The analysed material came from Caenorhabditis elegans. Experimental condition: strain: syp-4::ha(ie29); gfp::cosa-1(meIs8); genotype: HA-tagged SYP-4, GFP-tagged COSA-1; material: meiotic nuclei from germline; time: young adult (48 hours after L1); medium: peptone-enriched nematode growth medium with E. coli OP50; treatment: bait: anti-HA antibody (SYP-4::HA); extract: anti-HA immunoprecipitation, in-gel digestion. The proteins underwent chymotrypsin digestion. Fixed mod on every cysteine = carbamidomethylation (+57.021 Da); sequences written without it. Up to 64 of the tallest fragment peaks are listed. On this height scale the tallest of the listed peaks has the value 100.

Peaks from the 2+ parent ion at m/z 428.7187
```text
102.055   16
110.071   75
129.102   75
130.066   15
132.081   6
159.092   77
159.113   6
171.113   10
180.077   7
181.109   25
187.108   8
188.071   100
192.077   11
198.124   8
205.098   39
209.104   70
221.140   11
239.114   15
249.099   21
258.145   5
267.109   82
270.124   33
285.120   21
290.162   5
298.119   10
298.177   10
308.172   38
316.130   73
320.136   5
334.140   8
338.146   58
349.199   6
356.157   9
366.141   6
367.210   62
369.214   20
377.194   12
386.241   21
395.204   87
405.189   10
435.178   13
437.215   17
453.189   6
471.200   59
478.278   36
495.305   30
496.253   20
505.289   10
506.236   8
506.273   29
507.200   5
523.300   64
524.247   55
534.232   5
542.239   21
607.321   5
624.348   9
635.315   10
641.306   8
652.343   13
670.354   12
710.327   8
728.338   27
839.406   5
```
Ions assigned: 205.098 [y1]; 334.140 [y2]; 471.200 [y3]; 542.239 [y4]; 641.306 [y5]; 728.338 [y6]; 386.241 [b4]; 523.300 [b5]; 652.343 [b6]; 316.130 [y2-H2O]; 453.189 [y3-H2O]; 710.327 [y6-H2O]; 198.124 [b2-H2O]; 298.177 [b3-NH3]; 369.214 [b4-NH3]; 505.289 [b5-H2O]; 506.273 [b5-NH3]; 635.315 [b6-NH3]; 495.305 [a5]; 624.348 [a6]; 258.145 [int SVA]; 308.172 [int VAH]; 320.136 [int AHE-H2O]; 338.146 [int AHE]; 395.204 [int SVAH]; 437.215 [int VAHE]; 102.055 [imm E]; 110.071 [imm H]; 159.092 [imm W]
Hits:
  KSVAHEW (0.99)
Calculated monoisotopic mass: 855.4239 Da | Bond coverage: 6 of 6 | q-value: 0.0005 | Protein's organism: Caenorhabditis elegans | Specificity: one end was not made by the enzyme | Residues the ladder does not order: none